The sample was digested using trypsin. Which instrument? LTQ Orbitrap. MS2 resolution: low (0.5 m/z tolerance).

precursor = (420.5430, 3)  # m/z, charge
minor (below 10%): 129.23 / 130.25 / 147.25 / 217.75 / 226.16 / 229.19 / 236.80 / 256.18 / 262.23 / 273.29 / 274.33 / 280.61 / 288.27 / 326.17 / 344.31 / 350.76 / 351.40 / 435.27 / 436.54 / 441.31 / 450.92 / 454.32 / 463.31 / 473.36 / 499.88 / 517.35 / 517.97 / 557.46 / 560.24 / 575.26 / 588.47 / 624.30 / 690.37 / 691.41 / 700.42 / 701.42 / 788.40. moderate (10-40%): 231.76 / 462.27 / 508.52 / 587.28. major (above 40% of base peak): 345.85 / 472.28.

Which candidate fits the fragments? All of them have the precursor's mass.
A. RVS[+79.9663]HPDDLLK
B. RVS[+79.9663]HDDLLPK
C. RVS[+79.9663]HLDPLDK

RVS[+79.9663]HLDPLDK, option C.

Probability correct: 99%
Explained peaks: 147.25 = y1, 472.28 = y4, 236.80 = y4^2, 587.28 = y5, 700.42 = y6, 350.76 = y6^2, 256.18 = b2, 560.24 = b4, 788.40 = b6, 557.46 = b9^2, 462.27 = b4-H3PO4, 231.76 = b4-H3PO4^2, 575.26 = b5-H3PO4, 288.27 = b5-H3PO4^2, 690.37 = b6-H3PO4, 345.85 = b6-H3PO4^2, 450.92 = b8-H3PO4^2, 508.52 = b9-H3PO4^2, 463.31 = b4-H3PO4+i, 473.36 = y4+i, 588.47 = y5+i, 691.41 = b6-H3PO4+i, 701.42 = y6+i